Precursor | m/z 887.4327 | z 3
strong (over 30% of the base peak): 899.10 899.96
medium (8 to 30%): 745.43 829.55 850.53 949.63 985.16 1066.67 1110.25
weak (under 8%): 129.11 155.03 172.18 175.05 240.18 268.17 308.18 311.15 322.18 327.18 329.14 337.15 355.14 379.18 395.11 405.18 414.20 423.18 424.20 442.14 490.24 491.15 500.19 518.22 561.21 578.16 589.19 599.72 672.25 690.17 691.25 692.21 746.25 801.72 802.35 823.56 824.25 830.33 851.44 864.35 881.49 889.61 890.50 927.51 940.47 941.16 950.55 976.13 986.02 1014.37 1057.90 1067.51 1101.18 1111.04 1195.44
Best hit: SSPGISYATPPLPSGPHGQHNSGSATR
Probability correct: 0.99
Calculated mass: 2659.2739 Da
Precursor error: +0.9 ppm
Bonds covered: 6 of 26
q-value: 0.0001
Protein's organism: Drosophila melanogaster
Order taken from the database: S1-I5, Y7-A8, P11-H17, G18-R27
Fragment ions:
y18^2: 899.10
y19^2: 949.63
y22^2: 1110.25
y15^2 or b8-18: 745.43
y20^2 or b20^2: 985.16
y17^2: 850.53
y21^2: 1066.67
y22-18^2: 1101.18
b5: 442.14
b5-18: 424.20
y10: 1014.37
b4-18: 311.15

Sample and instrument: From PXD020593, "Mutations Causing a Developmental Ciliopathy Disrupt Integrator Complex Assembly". Species in the dataset: Drosophila melanogaster and Homo sapiens. The sample: strain: S2. The enzyme used for digestion was trypsin. Measurements were performed with Orbitrap Fusion as the instrument. Expect fragment mass errors of up to 0.5 m/z.